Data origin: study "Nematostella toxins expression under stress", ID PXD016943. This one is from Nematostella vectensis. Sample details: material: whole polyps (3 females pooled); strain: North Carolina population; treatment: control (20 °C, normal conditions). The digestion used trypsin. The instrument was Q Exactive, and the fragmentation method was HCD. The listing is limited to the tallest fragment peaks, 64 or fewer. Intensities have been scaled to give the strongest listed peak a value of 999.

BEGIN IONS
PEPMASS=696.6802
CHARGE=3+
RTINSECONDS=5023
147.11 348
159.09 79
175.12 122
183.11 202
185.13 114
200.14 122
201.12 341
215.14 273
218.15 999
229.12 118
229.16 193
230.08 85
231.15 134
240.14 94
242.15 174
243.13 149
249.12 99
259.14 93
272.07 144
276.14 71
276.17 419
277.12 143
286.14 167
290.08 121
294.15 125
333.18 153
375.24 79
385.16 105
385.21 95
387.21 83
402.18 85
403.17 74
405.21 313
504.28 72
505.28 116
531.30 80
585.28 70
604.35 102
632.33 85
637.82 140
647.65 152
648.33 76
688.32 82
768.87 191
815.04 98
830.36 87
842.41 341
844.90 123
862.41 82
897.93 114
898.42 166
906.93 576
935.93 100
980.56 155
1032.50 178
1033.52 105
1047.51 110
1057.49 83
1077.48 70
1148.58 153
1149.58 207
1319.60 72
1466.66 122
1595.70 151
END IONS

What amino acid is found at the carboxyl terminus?
Lysine [K].

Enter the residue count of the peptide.
A total of 18 residues.

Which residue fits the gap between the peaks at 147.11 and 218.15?
Here the gap is 71.04, a match for alanine (A) with its residue mass of 71.04.

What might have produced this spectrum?
1. FKEFFDNLSGRDGEIDAK - very high

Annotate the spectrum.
[(147.11, "y1"), (218.15, "y2"), (333.18, "y3"), (632.33, "y6"), (1047.51, "y10"), (637.82, "y12(2+)"), (768.87, "y14(2+)"), (842.41, "y15(2+)"), (906.93, "y16(2+)"), (647.65, "y17(3+)"), (276.17, "b2"), (405.21, "b3"), (935.93, "b16(2+)"), (200.14, "y2-H2O"), (201.12, "y2-NH3"), (897.93, "y16-H2O(2+)"), (259.14, "b2-NH3"), (387.21, "b3-H2O"), (215.14, "internal-EI-CO"), (229.12, "internal-ID"), (230.08, "internal-DN"), (243.13, "internal-EI"), (249.12, "internal-EF-CO"), (277.12, "internal-EF"), (898.42, "y16-H2O(2+) 13C")]